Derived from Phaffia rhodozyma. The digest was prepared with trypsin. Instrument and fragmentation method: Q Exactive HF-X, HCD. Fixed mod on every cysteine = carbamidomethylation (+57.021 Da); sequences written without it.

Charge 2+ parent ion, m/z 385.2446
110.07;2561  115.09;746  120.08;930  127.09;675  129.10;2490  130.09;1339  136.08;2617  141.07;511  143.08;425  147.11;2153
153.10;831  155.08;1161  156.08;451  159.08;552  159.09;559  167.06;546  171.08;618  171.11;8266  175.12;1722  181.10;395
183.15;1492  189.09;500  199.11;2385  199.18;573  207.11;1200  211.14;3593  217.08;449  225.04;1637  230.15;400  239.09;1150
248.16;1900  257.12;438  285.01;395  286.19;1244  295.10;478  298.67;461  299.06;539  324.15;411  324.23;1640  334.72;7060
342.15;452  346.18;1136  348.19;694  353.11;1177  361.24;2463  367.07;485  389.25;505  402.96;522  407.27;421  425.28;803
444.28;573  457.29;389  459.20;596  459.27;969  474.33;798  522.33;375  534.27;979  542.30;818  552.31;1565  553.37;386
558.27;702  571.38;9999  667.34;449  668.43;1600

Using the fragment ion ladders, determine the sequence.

For precursor m/z 385.2446 and charge 2+: neutral mass 768.475 Da.

y ions: C-terminus first, starting mass water plus a proton (19.018):
y1 147.11: +128.09 = K
y2 248.16: +101.05 = T
y3 361.24: +113.08 = L/I
y4 474.33: +113.09 = L/I
y5 571.38: +97.05 = P
y6 668.43: +97.05 = P
The whole peptide (MH+) lies 101.05 above the last y ion, matching T

We read the b series from the N-terminus, starting from a proton (1.007):
b2 199.11: +198.10 = a gap, perhaps P + T
b? 522.33: +323.22 = an unread stretch
Last b ion to whole peptide (MH+, less water): 229.14 = a gap, perhaps K + T

Peptide: TPPIITK | calculated mass: 768.475 Da. Telling L from I takes more than these masses.

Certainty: firm, 99%
Matched peaks: y1-H2O (129.10), y1-NH3 (130.09), y1 (147.11), a2 (171.11), b2-H2O (181.10), internal-PI-CO (183.15), b2 (199.11), internal-PI (211.14), y2-H2O (230.15), y2 (248.16), y5^2 (286.19), internal-PII (324.23), y6^2 (334.72), y3 (361.24), internal-PIIT (425.28), y4 (474.33), b5 (522.33), y5-H2O (553.37), y5 (571.38), y6 (668.43)